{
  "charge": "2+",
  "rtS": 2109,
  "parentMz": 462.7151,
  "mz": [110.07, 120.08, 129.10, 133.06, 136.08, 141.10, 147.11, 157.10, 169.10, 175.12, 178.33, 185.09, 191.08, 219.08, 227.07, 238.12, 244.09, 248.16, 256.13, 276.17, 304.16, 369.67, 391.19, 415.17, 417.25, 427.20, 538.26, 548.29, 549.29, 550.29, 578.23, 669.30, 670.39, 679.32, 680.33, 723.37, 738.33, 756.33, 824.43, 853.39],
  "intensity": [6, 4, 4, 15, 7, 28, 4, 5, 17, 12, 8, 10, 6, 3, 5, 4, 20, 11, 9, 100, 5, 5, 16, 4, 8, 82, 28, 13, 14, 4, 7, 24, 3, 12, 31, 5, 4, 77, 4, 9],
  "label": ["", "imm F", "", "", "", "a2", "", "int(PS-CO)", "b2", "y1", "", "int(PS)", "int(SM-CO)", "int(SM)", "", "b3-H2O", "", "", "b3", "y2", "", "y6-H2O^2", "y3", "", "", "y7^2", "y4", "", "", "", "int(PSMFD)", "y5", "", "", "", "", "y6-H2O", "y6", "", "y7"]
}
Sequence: APSMFDTR (0.99)
Modifications: none | Elemental formula: C39H61N11O13S | Calculated mass: 923.4171 Da | Error: -1.6 ppm | Matched intensity: 71% | Cleavages seen: 7 of 7 | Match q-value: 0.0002 | Organism: Rhodotorula toruloides | Measured neutral mass: 923.416 Da

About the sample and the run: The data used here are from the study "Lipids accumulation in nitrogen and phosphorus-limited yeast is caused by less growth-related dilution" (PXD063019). Species listed for the study: Yarrowia lipolytica and Rhodotorula toruloides. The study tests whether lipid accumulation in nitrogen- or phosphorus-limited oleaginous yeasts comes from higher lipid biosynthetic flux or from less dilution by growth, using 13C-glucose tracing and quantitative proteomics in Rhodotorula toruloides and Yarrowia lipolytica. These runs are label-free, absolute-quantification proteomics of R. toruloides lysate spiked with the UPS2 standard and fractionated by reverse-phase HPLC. Proteins were subjected to digestion with trypsin. Fragmentation mode: HCD.